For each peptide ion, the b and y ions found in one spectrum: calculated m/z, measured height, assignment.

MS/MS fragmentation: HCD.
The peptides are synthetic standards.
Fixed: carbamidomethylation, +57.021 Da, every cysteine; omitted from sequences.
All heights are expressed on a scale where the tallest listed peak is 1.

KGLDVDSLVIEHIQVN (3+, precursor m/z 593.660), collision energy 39
- 133.061=1.000 <y1>
- 186.124=0.017 <b2>
- 232.129=0.170 <y2>
- 299.208=0.045 <b3>
- 358.185=0.012 <b7 2+>
- 360.188=0.015 <y3>
- 414.235=0.138 <b4>
- 414.727=0.009 <b8 2+>
- 464.261=0.027 <b9 2+>
- 473.272=0.009 <y4>
- 513.303=0.129 <b5>
- 520.803=0.011 <b10 2+>
- 585.324=0.011 <b11 2+>
- 610.331=0.074 <y5>
- 628.330=0.161 <b6>
- 653.854=0.360 <b12 2+>
- 710.396=0.073 <b13 2+>
- 715.362=0.269 <b7>
- 739.373=0.023 <y6>
- 774.425=0.096 <b14 2+>
- 828.446=0.382 <b8>
- 852.457=0.043 <y7>
- 927.515=0.265 <b9>
- 951.526=0.022 <y8>
- 1040.599=0.085 <b10>
- 1151.642=0.021 <y10>
- 1169.641=0.293 <b11>
- 1306.700=0.015 <b12>

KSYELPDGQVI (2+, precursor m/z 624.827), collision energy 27
- 132.102=0.119 <y1>
- 231.170=0.203 <y2>
- 379.198=0.013 <b3>
- 417.206=0.008 <b7 2+>
- 445.716=0.041 <b8 2+>
- 508.240=0.092 <b4>
- 509.746=0.121 <b9 2+>
- 559.280=0.117 <b10 2+>
- 621.324=0.461 <b5>
- 628.330=0.225 <y6>
- 718.377=0.023 <b6>
- 741.414=0.045 <y7>
- 833.404=0.104 <b7>
- 890.425=0.067 <b8>
- 1018.484=1.000 <b9>
- 1117.552=0.236 <b10>

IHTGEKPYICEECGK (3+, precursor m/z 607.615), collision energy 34
- 147.113=0.304 <y1>
- 204.134=0.188 <y2>
- 251.150=1.000 <b2>
- 352.198=0.111 <b3>
- 364.165=0.331 <y3>
- 493.208=0.120 <y4>
- 538.262=0.071 <b5>
- 578.244=0.175 <y9 2+>
- 622.250=0.080 <y5>
- 642.292=0.172 <y10 2+>
- 735.324=0.135 <y12 2+>
- 782.281=0.552 <y6>
- 785.847=0.501 <y13 2+>
- 854.377=0.117 <y14 2+>
- 895.365=0.275 <y7>
- 1058.428=0.116 <y8>
- 1155.481=0.561 <y9>

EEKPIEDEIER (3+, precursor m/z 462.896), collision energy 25
- 175.119=0.201 <y1>
- 209.126=0.104 <y3 2+>
- 259.092=0.017 <b2>
- 273.648=0.025 <y4 2+>
- 304.162=0.721 <y2>
- 331.161=0.143 <y5 2+>
- 363.687=0.005 <b6 2+>
- 387.187=0.027 <b3>
- 395.682=0.034 <y6 2+>
- 417.246=0.972 <y3>
- 421.201=0.004 <b7 2+>
- 452.225=0.010 <y7 2+>
- 485.722=0.004 <b8 2+>
- 500.751=0.051 <y8 2+>
- 546.288=0.442 <y4>
- 564.798=0.198 <y9 2+>
- 597.324=0.027 <b5>
- 629.320=0.029 <y10 2+>
- 661.315=1.000 <y5>
- 726.367=0.023 <b6>
- 790.358=0.182 <y6>
- 841.394=0.018 <b7>
- 903.442=0.004 <y7>
- 970.436=0.029 <b8>
- 1000.495=0.025 <y8>

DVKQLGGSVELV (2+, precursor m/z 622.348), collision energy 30
- 118.086=0.303 <y1>
- 215.103=0.173 <b2>
- 231.170=0.882 <y2>
- 343.198=0.093 <b3>
- 360.213=0.093 <y3>
- 393.211=0.125 <b8 2+>
- 442.745=0.085 <b9 2+>
- 459.281=0.013 <y4>
- 471.256=0.145 <b4>
- 507.267=0.272 <b10 2+>
- 563.809=0.020 <b11 2+>
- 584.340=0.293 <b5>
- 641.362=0.091 <b6>
- 660.356=0.032 <y7>
- 698.383=0.087 <b7>
- 773.440=0.021 <y8>
- 785.415=0.342 <b8>
- 884.484=0.294 <b9>
- 901.499=0.021 <y9>
- 1013.526=1.000 <b10>
- 1029.594=0.137 <y10>
- 1126.610=0.100 <b11>

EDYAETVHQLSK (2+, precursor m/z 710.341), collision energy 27
- 147.113=0.560 <y1>
- 234.145=0.536 <y2>
- 245.077=0.501 <b2>
- 408.140=0.229 <b3>
- 475.287=0.423 <y4>
- 506.775=0.283 <y9 2+>
- 588.306=1.000 <y10 2+>
- 612.346=0.600 <y5>
- 812.462=0.529 <y7>
- 941.505=0.814 <y8>
- 1012.542=0.304 <y9>

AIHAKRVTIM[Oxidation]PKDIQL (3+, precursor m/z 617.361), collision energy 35
- 132.102=0.621 <y1>
- 185.128=0.176 <b2>
- 260.160=0.309 <y2>
- 261.163=0.055 <b5 2+>
- 322.187=1.000 <b3>
- 339.214=0.086 <b6 2+>
- 373.245=0.038 <y3>
- 388.748=0.052 <b7 2+>
- 393.224=0.206 <b4>
- 439.272=0.169 <b8 2+>
- 495.814=0.183 <b9 2+>
- 521.319=0.049 <b5>
- 569.332=0.695 <b10 2+>
- 617.858=0.264 <b11 2+>
- 681.906=0.152 <b12 2+>
- 713.419=0.182 <y6>
- 739.419=0.586 <b13 2+>
- 764.948=0.286 <y13 2+>
- 795.961=0.301 <b14 2+>
- 859.990=0.055 <b15 2+>
- 877.537=0.077 <b8>
- 990.621=0.167 <b9>
- 1137.656=0.221 <b10>

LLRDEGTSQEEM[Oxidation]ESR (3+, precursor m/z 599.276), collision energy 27
- 175.119=0.244 <y1>
- 262.151=0.401 <y2>
- 269.618=0.094 <y4 2+>
- 334.139=0.081 <y5 2+>
- 391.194=0.330 <y3>
- 393.211=0.245 <b7 2+>
- 436.727=0.142 <b8 2+>
- 462.690=0.168 <y7 2+>
- 500.757=0.224 <b9 2+>
- 538.229=0.522 <y4>
- 565.278=0.293 <b10 2+>
- 667.272=1.000 <y5>
- 684.367=0.264 <b6>
- 785.415=0.827 <b7>
- 796.314=0.991 <y6>
- 872.447=0.424 <b8>
- 924.373=0.298 <y7>
- 1000.506=0.178 <b9>